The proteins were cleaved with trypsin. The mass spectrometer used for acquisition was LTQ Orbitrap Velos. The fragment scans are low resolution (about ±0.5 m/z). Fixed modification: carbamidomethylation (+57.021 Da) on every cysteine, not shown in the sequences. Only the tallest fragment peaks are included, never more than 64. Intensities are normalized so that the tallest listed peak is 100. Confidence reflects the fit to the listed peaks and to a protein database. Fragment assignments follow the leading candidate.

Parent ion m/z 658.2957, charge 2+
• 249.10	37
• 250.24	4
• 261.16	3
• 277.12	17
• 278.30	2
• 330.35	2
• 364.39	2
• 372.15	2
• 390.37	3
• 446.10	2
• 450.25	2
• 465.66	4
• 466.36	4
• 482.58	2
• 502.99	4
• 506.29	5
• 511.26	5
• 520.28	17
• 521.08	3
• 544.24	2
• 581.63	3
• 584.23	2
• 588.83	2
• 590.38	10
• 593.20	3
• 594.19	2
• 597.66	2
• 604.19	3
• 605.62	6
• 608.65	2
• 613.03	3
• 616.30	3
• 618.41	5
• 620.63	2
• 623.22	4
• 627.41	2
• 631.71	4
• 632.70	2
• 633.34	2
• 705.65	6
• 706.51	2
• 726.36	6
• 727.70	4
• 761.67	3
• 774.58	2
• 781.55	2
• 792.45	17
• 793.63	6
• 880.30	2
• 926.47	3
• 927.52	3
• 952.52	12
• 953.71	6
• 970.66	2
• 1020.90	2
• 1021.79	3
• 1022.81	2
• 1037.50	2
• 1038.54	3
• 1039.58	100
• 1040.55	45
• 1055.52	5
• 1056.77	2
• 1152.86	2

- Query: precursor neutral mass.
  1314.577 Da, from (m/z − 1.00728) × 2.

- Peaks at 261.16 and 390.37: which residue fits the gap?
  The gap comes to 129.21. The residue that fits is glutamate (E), residue mass 129.04.

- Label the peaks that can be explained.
  261.16 (y2); 390.37 (y3); 590.38 (y5); 792.45 (y7); 952.52 (y8); 1039.58 (y9); 520.28 (y9++); 277.12 (b2); 726.36 (b6); 926.47 (b8); 1055.52 (b9); 506.29 (b4-H2O); 1037.50 (b9-H2O); 249.10 (a2); 793.63 (y7 13C); 953.71 (y8 13C); 1040.55 (y9 13C)

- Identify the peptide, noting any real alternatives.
  YISCSDSLENK - 0.99

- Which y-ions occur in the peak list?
  y2, y3, y5, y7, y8 and y9.

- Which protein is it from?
  Mucin-6 (MUC6, F1NBL0), residues 725 to 735 (not unique: other genes encoding it, 2).

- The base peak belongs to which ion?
  For m/z 1039.58, the assignment is y9: the last 9 residues (SCSDSLENK), charge 1+.